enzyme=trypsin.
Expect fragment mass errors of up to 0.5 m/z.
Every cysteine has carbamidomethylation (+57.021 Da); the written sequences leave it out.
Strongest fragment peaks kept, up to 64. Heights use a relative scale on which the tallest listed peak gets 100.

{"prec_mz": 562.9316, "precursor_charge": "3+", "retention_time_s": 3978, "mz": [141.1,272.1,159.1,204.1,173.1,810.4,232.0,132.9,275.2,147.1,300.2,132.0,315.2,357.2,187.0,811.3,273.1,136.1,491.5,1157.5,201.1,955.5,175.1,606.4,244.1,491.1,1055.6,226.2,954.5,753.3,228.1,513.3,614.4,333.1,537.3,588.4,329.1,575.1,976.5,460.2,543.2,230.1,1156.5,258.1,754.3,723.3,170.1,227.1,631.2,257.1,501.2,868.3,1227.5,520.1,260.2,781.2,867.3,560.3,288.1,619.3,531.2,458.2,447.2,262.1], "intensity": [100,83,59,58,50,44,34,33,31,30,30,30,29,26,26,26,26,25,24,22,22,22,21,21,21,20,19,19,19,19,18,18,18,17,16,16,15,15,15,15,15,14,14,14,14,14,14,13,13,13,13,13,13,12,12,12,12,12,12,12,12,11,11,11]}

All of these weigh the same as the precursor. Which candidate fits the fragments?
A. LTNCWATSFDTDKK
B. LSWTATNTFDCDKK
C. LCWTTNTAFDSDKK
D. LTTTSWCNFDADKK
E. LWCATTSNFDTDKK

E. Series b and y, matched ions: 6 for A, 4 for B, 7 for C, 3 for D and 14 for E.

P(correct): 99%
Fragment ions:
ion	m/z
y1	147.1
y2	275.2
y4	491.5
y5	606.4
y6	753.3
y7	867.3
y8	954.5
y9	1055.6
y10	1156.5
y11	1227.5
b2	300.2
b3	460.2
b4	531.2
y2-NH3	258.1
y5-H2O	588.4
b4-H2O	513.3
a2	272.1
y11++ or b5-H2O	614.4
imm. W	159.1